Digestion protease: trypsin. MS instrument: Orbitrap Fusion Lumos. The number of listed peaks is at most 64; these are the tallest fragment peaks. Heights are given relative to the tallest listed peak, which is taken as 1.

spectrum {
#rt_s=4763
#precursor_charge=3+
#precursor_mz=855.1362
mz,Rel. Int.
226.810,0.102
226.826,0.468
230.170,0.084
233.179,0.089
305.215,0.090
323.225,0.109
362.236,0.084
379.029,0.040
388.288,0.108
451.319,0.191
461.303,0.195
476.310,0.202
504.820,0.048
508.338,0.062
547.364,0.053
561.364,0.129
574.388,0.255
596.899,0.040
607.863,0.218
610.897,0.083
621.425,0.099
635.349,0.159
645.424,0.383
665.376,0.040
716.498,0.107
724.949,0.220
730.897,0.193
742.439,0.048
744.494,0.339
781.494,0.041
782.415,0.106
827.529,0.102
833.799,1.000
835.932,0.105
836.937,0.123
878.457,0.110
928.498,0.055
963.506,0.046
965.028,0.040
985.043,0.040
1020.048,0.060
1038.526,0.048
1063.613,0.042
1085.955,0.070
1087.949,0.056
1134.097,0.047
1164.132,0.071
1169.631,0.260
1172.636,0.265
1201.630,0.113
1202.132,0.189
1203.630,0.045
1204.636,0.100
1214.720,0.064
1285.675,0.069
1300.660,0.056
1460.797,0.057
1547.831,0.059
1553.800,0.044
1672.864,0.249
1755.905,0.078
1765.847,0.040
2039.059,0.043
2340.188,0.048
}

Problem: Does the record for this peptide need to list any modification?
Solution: Yes. Reportable: a TMTpro tag on the N-terminus, oxidation on M6 and a TMTpro tag on K11.

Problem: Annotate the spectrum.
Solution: {"635.349": "y(5)+", "782.415": "y(6)+ +F", "1214.720": "y(7)+ +K[TMTpro]", "607.863": "y(7)++", "665.376": "y(8)++ +D", "1460.797": "y(9)+ +M", "730.897": "y(9)++", "1672.864": "y(11)+ +PD", "836.937": "y(11)++", "362.236": "b(1)+ +[TMTpro]-G", "461.303": "b(2)+ +V", "574.388": "b(3)+ +L", "645.424": "b(4)+ +A", "744.494": "b(5)+ +V", "965.028": "b(12)++", "1755.905": "y(12)-CH4SO+", "827.529": "b(6)-CH4SO+", "1285.675": "b(10)-CH4SO+", "716.498": "a(5)+", "833.799": "precursor-CH4SO+++", "1038.526": "int PDMDK[TMTpro]F", "305.215": "cleaved tag"}

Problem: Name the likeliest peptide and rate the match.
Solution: [TMTpro]-GVLAVM[Oxidation]PDMDK[TMTpro]FPYTVR
Match probability: 0.99

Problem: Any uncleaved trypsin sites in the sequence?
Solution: 1, namely after K11.